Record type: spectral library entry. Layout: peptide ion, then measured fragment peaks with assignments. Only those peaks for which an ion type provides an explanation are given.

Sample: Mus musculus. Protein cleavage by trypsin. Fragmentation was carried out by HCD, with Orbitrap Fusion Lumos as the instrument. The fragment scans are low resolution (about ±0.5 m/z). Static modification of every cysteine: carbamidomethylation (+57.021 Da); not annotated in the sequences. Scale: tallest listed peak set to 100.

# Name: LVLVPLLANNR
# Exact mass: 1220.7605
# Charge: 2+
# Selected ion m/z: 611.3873
m/z	Int. %	Annotation
175.2	5	y1
185.2	29	a2
213.3	42	b2
326.3	57	b3
397.3	15	a4
399.3	24	y7++
425.2	28	b4
448.7	9	y8++
474.2	7	y4
522.5	3	b5
587.3	7	y5
700.3	5	y6
797.6	100	y7
Conf.: confident